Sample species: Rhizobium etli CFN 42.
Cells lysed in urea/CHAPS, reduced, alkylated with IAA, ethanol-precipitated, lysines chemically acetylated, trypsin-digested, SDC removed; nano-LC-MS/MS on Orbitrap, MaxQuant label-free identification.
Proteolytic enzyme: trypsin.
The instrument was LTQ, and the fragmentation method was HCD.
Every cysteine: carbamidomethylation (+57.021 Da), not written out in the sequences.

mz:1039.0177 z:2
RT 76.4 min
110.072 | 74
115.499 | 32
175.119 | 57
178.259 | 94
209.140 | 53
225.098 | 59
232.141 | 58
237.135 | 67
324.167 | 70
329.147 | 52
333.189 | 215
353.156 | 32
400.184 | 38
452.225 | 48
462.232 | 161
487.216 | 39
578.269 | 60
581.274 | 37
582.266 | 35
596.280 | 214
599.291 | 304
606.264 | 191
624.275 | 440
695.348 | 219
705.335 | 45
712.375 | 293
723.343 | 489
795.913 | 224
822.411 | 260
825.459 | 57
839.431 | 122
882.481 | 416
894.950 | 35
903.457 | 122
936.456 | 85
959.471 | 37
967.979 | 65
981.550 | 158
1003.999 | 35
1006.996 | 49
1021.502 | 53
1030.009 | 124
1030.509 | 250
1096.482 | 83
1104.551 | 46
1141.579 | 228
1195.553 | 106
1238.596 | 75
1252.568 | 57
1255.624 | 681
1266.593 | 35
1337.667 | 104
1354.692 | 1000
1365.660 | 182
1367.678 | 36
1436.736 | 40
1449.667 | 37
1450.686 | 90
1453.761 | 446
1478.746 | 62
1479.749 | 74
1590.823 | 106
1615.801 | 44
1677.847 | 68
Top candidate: AAEGASHVVNCVGILHETGR
Est. probability: 0.99
Molecular formula: C86H141N29O29S
Theoretical neutral mass: 2076.0171 Da
Precursor mass error: +1.8 ppm
From protein: Probable NADH dehydrogenase/NADH dehydrogenase (Ubiquinone) protein (RHE_CH00312, Q2KDF2)
Residues: 72-91
Precursor neutral mass: 2076.021 Da
Labelled peaks: immonium H 110.072 | y1 175.119 | int HV-CO 209.140 | int SH 225.098 | y2 232.141 | int HV 237.135 | int SHV 324.167 | b4 329.147 | y3 333.189 | int GASH 353.156 | b5 400.184 | y4 462.232 | b6 487.216 | y5-NH3 582.266 | a7 596.280 | y5 599.291 | b7-H2O 606.264 | b7 624.275 | y6-NH3 695.348 | b8-H2O 705.335 | y6 712.375 | b8 723.343 | y14^2 795.913 | b9 822.411 | y7 825.459 | y15^2 839.431 | y8 882.481 | y17-NH3^2 894.950 | y17^2 903.457 | b10 936.456 | y18-NH3^2 959.471 | y18^2 967.979 | y9 981.550 | p-H2O^2 1030.009 | p-NH3^2 1030.509 | b11 1096.482 | y10 1141.579 | b12 1195.553 | y11-NH3 1238.596 | b13 1252.568 | y11 1255.624 | y12-NH3 1337.667 | y12 1354.692 | b14 1365.660 | y13-NH3 1436.736 | y13 1453.761 | b15 1478.746 | b15+i 1479.749 | y14 1590.823 | b16 1615.801 | y15 1677.847